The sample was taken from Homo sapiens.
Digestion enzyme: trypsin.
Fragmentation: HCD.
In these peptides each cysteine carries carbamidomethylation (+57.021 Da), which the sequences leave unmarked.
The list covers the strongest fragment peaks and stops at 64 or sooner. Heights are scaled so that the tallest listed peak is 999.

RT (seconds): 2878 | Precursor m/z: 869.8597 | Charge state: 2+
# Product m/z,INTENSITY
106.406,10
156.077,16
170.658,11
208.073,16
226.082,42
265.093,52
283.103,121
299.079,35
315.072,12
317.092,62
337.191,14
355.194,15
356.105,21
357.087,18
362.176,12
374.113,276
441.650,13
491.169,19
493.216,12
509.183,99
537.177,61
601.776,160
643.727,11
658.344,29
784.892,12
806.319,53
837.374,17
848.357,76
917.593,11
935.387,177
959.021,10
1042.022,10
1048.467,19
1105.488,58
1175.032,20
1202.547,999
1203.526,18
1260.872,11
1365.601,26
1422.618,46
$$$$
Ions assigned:
b2-18: 299.079
b2: 317.092
internal PGIS: 355.194
b3-18: 356.105
b3-17: 357.087
b3: 374.113
y4: 493.216
a4: 509.183
b4: 537.177
y11^2: 601.776
y7: 848.357
y8: 935.387
y9: 1048.467
y10: 1105.488
y11: 1202.547
y12: 1365.601
y13: 1422.618
Putative peptide: (+42.01)-NCGYPGISPEECASR (99%)
Modified residues: acetylation on the N-terminus
Error: -2.2 ppm
Explained intensity: 80%
Cleavages seen: 8 of 14
Species: Homo sapiens
Residues the ladder does not order: N1-C2, P9-E11, C12-R15